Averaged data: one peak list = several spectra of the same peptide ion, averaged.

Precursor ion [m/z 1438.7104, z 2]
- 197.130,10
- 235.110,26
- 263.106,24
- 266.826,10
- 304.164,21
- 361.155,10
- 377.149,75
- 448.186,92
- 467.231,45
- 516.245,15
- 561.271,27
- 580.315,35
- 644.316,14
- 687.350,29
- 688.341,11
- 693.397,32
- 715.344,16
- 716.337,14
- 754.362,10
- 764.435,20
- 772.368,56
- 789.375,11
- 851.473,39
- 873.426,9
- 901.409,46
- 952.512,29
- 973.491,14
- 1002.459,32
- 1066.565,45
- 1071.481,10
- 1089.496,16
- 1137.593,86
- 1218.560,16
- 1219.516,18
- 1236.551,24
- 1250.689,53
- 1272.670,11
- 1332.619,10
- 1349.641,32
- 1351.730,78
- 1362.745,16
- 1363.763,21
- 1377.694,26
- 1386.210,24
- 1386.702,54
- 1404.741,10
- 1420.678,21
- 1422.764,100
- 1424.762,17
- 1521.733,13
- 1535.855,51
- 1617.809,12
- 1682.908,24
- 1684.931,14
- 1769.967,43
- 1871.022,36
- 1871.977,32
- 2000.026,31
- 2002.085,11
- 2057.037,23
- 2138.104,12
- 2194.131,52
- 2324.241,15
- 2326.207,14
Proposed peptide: DFNALM[+57.0215]AGETSFLATLANTSALLYER - 0.95
Modified residues: carbamidomethylation on M6
Chemical formula: C127H198N32O42S
Calculated mass: 2875.4062 Da
Order taken from the database: D1-F2, M6-A7, E25-R26
Peaks accounted for: a2 = 235.110 | b2 = 263.106 | y2 = 304.164 | b3 = 377.149 | b4 = 448.186 | y3 = 467.231 | b5 = 561.271 | y4 = 580.315 | y5 = 693.397 | y6 = 764.435 | y7 = 851.473 | y8 = 952.512 | y9 = 1066.565 | b10-H2O = 1089.496 | y10 = 1137.593 | y11 = 1250.689 | y12 = 1351.730 | y13-H2O = 1404.741 | y13 = 1422.764 | y14 = 1535.855 | y15 = 1682.908 | y16 = 1769.967 | y17 = 1871.022 | y18 = 2000.026 | y19 = 2057.037

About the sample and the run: Organism of origin: Escherichia coli. Fragmentation mode: HCD.